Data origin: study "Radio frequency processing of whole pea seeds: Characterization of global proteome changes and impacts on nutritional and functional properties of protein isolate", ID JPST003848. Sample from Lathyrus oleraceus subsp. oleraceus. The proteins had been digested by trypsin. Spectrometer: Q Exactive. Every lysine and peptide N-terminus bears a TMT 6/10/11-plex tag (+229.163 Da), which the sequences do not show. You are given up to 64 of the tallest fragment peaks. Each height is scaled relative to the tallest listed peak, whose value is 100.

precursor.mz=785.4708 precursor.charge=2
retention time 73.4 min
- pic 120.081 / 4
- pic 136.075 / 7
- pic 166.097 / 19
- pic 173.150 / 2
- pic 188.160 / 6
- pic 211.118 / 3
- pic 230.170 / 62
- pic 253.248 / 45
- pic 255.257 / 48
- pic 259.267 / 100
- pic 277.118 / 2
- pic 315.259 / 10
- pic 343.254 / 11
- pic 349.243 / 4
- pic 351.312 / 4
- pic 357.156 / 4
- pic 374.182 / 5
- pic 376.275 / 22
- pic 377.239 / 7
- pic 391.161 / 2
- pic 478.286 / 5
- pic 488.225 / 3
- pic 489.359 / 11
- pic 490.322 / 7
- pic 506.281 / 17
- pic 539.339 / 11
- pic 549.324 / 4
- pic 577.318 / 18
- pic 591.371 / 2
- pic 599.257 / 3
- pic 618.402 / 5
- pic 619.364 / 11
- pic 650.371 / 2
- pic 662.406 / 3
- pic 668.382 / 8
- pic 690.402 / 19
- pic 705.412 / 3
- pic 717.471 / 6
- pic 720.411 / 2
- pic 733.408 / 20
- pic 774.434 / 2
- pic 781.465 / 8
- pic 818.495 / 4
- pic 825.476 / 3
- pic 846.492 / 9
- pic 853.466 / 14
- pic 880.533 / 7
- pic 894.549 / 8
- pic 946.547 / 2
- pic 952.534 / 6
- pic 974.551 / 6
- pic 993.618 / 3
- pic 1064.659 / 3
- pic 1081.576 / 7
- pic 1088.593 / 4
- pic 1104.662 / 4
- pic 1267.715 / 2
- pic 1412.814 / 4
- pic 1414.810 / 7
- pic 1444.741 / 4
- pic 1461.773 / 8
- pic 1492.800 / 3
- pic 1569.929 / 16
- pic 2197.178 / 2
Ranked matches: {"FEALYVELK": "99%"}
Mods: only the fixed ones
Error: +3.2 ppm
Intensity explained: 38%
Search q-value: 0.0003
Organism: Pisum sativum
Precursor neutral mass: 1568.927 Da
Ions assigned: 120.08 -> F immonium, 136.08 -> Y immonium, 230.17 -> tag ion, 349.24 -> a1, 376.28 -> y1, 377.24 -> b1, 478.29 -> a2, 489.36 -> y2, 506.28 -> b2, 549.32 -> a3, 577.32 -> b3, 618.40 -> y3, 662.41 -> a4, 690.40 -> b4, 717.47 -> y4, 825.48 -> a5, 853.47 -> b5, 880.53 -> y5, 952.53 -> b6, 993.62 -> y6, 1064.66 -> y7, 1081.58 -> b7, 1569.93 -> precursor